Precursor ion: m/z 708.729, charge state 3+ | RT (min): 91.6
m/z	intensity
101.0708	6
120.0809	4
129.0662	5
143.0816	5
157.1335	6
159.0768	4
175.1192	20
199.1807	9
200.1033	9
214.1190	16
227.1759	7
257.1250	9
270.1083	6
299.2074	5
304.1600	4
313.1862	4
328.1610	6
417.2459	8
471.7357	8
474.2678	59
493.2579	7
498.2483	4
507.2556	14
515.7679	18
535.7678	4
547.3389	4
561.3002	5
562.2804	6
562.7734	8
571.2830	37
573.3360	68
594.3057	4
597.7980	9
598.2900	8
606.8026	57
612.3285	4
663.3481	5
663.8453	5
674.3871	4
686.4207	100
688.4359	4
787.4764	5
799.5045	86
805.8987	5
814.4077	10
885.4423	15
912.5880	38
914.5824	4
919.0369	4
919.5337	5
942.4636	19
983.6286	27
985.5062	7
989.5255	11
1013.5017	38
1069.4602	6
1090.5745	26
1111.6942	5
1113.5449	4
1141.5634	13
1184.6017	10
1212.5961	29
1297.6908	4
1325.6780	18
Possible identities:
- ASEELRQAGAQALILVGLER | 99%
Mods: none
Elemental formula: C91H158N28O30
Monoisotopic mass: 2123.1699 Da
Intensity explained: 85%
Backbone bonds with an ion: 15 of 19
Order not shown by the fragments: A1-S2, E4-Q7
Ions assigned:
* 101.0708 = imm. Q
* 129.0662 = AG internal
* 159.0768 = b2+
* 175.1192 = y1+
* 199.1807 = LI-CO internal
* 200.1033 = QA internal
* 227.1759 = LI internal
* 257.1250 = QAG internal
* 270.1083 = b3-H2O+
* 304.1600 = y2+
* 313.1862 = QAL internal
* 328.1610 = QAGA internal
* 417.2459 = y3+
* 471.7357 = b9++
* 474.2678 = y4+
* 498.2483 = b10-H2O++
* 507.2556 = b10++
* 547.3389 = y10-H2O++
* 562.2804 = b11-H2O++
* 562.7734 = b11-NH3++
* 571.2830 = b11++
* 573.3360 = y5+
* 597.7980 = b12-H2O++
* 598.2900 = b12-NH3++
* 606.8026 = b12++
* 663.3481 = b13++
* 663.8453 = b13++ 13C
* 686.4207 = y6+
* 799.5045 = y7+
* 814.4077 = b7+
* 885.4423 = b8+
* 912.5880 = y8+
* 919.0369 = y17++
* 919.5337 = y17++ 13C
* 942.4636 = b9+
* 983.6286 = y9+
* 985.5062 = a10+
* 1013.5017 = b10+
* 1111.6942 = y10+
* 1141.5634 = b11+
* 1184.6017 = a12+
* 1212.5961 = b12+
* 1297.6908 = a13+
* 1325.6780 = b13+

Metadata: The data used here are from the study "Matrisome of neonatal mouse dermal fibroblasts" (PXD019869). In terms of species, the sample is from Mus musculus. Peptides were generated by digestion with trypsin. Analysis was carried out on LTQ Orbitrap Velos.